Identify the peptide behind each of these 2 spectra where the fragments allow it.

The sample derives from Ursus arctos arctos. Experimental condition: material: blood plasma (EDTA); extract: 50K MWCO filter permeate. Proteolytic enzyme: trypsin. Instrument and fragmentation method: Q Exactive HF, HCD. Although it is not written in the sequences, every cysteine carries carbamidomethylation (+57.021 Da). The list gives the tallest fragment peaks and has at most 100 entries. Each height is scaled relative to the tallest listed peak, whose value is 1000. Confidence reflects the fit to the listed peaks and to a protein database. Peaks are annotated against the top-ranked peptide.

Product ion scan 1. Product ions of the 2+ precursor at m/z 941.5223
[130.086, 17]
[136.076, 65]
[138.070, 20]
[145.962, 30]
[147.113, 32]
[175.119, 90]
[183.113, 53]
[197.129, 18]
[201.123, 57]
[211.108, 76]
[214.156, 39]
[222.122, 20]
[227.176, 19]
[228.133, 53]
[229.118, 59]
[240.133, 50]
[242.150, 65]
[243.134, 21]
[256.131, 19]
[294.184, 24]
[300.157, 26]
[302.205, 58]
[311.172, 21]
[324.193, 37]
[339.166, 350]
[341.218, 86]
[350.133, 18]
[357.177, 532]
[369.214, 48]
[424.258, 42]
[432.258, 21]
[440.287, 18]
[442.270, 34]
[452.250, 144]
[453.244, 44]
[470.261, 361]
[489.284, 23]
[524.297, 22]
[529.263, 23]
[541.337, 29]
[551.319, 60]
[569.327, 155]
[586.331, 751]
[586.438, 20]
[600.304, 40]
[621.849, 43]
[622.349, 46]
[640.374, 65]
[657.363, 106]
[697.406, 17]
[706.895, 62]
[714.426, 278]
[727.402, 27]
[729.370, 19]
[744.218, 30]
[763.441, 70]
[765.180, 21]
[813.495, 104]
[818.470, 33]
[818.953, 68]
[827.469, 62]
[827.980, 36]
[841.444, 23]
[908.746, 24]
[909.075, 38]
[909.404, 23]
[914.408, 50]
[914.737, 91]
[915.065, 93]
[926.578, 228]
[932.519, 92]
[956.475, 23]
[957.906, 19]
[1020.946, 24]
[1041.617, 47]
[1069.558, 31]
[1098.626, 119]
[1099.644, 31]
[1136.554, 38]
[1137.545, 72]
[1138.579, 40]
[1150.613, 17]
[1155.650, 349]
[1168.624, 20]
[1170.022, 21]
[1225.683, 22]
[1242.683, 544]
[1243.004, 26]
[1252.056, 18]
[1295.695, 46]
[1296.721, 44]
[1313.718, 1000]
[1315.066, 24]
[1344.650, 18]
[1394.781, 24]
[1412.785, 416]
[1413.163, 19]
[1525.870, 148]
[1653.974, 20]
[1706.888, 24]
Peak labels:
175.12 → y1+ +R
432.26 → y4+ +GSL
489.28 → y5+ +G
586.33 → y6+ +P
714.43 → y7+ +K
813.50 → y8+ +V
926.58 → y9+ +L
1041.62 → y10+ +D
1098.63 → y11+ +G
1155.65 → y12+ +G
1242.68 → y13+ +S
621.85 → y13++
1313.72 → y14+ +A
657.36 → y14++
1412.79 → y15+ +V
706.90 → y15++
1525.87 → y16+ +L
763.44 → y16++
827.47 → y17++ +Q
229.12 → b2+ +EV
357.18 → b3+ +Q
470.26 → b4+ +L
569.33 → b5+ +V
640.37 → b6+ +A
727.40 → b7+ +S
841.44 → b9+ +GG
956.48 → b10+ +D
1069.56 → b11+ +L
1168.62 → b12+ +V
1296.72 → b13+ +K
697.41 → y7-NH3+
1295.70 → y14-H2O+
1394.78 → y15-H2O+
818.47 → y17-H2O++
818.95 → y17-NH3++
211.11 → b2-H2O+
339.17 → b3-H2O+
452.25 → b4-H2O+
551.32 → b5-H2O+
622.35 → b6-H2O+
1150.61 → b12-H2O+
201.12 → a2+
442.27 → a4+
541.34 → a5+
932.52 → precursor-H2O++
214.16 → int(QL-CO)
228.13 → int(VQ)
242.15 → int(QL)
341.22 → int(VQL)
440.29 → int(VQLV)
Match: EVQLVASGGDLVKPGGSLR
Conf.: more likely than not
Competing matches: none

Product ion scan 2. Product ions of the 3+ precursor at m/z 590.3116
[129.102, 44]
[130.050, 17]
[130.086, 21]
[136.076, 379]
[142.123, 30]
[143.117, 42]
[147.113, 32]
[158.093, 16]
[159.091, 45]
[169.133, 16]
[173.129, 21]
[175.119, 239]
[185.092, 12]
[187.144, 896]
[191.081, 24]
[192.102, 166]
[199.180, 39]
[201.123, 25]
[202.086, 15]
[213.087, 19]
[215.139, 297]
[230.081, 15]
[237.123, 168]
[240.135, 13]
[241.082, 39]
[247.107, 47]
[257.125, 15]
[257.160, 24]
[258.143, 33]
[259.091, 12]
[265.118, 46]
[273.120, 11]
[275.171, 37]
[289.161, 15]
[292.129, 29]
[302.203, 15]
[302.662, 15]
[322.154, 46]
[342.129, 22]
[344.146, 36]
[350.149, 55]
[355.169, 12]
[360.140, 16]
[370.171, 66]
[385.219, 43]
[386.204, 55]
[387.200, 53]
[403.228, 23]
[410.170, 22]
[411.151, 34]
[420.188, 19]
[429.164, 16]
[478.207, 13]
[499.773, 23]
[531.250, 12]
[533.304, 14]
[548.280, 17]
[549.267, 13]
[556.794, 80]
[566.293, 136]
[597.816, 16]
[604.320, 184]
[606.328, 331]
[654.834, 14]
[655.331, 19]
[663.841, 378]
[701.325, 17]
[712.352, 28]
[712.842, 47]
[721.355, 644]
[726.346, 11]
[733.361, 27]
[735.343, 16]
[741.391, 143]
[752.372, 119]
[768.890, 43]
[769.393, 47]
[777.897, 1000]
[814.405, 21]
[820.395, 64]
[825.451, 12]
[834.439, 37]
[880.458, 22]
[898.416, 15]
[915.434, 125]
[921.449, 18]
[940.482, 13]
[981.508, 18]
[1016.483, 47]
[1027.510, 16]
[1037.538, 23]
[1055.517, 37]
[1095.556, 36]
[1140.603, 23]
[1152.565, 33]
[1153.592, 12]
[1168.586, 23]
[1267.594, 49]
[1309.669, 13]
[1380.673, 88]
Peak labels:
175.12 → y1+ +R
387.20 → y3+ +PD
741.39 → y7+
499.77 → y9++ +TR
556.79 → y10++ +N
606.33 → y11++ +V
663.84 → y12++ +D
721.36 → y13++ +D
777.90 → y14++ +I
834.44 → y15++ +L
215.14 → b2+ +TL
158.09 → y1-NH3+
273.12 → y2-NH3+
370.17 → y3-NH3+
880.46 → y8-NH3+
981.51 → y9-NH3+
1095.56 → y10-NH3+
548.28 → y10-NH3++
654.83 → y12-H2O++
655.33 → y12-NH3++
712.35 → y13-H2O++
712.84 → y13-NH3++
768.89 → y14-H2O++
187.14 → a2+
185.09 → int(PS)
213.09 → int(PD)
240.14 → int(SGI-H2O)
258.14 → int(SGI)
344.15 → int(IDD)
769.39 → y14-H2O++ M+1
Match: TLIDDVNTRPSGIPDR
Conf.: more likely than not
Competing matches: none